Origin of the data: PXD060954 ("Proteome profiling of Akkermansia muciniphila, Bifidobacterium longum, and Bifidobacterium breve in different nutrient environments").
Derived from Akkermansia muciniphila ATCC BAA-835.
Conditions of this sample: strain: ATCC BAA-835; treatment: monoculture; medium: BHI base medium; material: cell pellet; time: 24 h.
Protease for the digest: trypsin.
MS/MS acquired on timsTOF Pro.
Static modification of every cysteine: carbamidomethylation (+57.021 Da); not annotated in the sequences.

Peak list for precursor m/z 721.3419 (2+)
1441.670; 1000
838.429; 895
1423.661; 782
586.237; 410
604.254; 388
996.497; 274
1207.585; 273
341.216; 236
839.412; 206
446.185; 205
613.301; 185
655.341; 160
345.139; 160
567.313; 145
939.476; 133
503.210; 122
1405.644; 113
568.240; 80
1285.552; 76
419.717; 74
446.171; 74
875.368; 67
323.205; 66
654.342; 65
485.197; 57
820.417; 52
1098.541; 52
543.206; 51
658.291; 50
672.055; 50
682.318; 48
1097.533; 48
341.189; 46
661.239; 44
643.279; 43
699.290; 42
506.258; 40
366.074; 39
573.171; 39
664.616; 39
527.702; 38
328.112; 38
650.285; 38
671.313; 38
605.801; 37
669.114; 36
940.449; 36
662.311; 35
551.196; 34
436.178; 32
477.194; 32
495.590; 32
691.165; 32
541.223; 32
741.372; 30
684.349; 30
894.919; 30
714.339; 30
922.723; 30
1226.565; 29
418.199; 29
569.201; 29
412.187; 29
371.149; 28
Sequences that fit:
- TDQTGTPSSPEPPK - 0.99
Modifications: none; Elemental formula: C60H96N16O25; Calculated monoisotopic mass: 1440.6733 Da; Intensity explained: 65%; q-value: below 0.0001; Protein's organism: Akkermansia muciniphila; Order not shown by the fragments: T1-D2, P10-E11, P12-K14
Interpreted peaks:
- y3-18, 323.205
- b3-17, 328.112
- y3, 341.216
- b3, 345.139
- y8^2, 419.717
- b4, 446.185
- b5-18, 485.197
- b5, 503.210
- y5, 567.313
- b6-18, 586.237
- b6, 604.254
- y12^2, 613.301
- y6, 654.342
- y13-17^2, 662.311
- y7, 741.372
- y8-18, 820.417
- y8, 838.429
- b9, 875.368
- y9, 939.476
- y10, 996.497
- y11, 1097.533
- y11 13C, 1098.541
- y12-18, 1207.585
- precursor, 1441.670